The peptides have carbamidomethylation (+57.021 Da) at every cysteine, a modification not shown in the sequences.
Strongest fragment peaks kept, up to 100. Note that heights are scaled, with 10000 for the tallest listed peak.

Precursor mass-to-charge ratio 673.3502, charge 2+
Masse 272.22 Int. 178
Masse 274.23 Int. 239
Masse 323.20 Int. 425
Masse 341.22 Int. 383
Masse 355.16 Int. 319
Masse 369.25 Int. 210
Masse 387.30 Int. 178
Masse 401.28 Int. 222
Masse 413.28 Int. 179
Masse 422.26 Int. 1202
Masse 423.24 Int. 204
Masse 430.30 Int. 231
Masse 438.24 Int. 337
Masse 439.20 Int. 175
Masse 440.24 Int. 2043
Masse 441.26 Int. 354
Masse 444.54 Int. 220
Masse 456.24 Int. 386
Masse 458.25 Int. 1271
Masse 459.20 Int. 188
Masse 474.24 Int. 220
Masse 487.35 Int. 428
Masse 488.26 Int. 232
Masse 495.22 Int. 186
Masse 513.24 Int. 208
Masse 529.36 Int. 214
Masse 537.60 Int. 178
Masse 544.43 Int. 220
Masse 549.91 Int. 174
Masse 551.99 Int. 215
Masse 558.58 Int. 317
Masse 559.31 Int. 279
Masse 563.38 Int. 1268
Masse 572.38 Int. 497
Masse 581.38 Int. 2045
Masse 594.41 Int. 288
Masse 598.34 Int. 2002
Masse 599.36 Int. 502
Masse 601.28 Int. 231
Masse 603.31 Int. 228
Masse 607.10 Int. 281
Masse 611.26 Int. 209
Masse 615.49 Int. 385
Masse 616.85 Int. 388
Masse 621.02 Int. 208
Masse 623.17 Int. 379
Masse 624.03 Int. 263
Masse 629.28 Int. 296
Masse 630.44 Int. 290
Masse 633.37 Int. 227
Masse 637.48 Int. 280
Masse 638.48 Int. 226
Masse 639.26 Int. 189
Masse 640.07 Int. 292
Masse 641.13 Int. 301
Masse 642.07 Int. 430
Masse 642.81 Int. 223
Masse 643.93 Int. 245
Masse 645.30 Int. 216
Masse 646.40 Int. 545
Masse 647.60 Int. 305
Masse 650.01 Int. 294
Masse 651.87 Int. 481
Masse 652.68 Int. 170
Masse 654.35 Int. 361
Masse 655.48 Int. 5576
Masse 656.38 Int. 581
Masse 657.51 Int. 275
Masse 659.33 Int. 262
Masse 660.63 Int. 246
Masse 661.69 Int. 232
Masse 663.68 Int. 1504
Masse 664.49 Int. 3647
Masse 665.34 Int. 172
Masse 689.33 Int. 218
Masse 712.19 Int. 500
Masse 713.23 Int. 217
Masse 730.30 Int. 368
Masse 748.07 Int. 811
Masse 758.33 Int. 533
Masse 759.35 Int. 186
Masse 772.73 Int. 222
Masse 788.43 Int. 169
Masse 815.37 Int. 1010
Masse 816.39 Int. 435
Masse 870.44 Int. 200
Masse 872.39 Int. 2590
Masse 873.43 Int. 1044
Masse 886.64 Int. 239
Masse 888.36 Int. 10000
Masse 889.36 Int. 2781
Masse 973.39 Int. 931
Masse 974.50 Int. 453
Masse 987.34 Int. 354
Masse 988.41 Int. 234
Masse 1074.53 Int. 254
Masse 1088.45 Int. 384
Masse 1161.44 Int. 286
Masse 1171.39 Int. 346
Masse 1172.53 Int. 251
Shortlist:
- IASTTGGCPNLVR | 99%
Elemental formula: C55H96N18O19S; Calculated monoisotopic mass: 1344.6820 Da; Precursor error: +2.9 ppm; Intensity explained: 28%; Bonds covered: 9 of 12; Protein: Fibropellin-1 (CGI_10027449, K1QDS6); Residues whose order the peaks leave open: I1-A2, P9-N10, V12-R13
Peak assignments: 274.23 -> y2, 355.16 -> b4-H2O, 369.25 -> y3-H2O, 387.30 -> y3, 456.24 -> b5-H2O, 474.24 -> b5, 513.24 -> b6-H2O, 581.38 -> y11(2+) or y5-NH3, 598.34 -> y5, 599.36 -> y5+i, 664.49 -> p-H2O(2+), 730.30 -> b8-H2O, 758.33 -> y6, 759.35 -> y6+i, 815.37 -> y7, 816.39 -> y7+i, 872.39 -> y8, 873.43 -> y8+i, 973.39 -> y9, 974.50 -> y9+i, 1074.53 -> y10, 1161.44 -> y11

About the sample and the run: The sample comes from Magallana gigas. The sample: material: gill mitochondria; extract: phosphoprotein-enriched mitochondrial proteins. Proteolysis: trypsin. Fragments were measured at unit resolution, so match them within 0.5 m/z.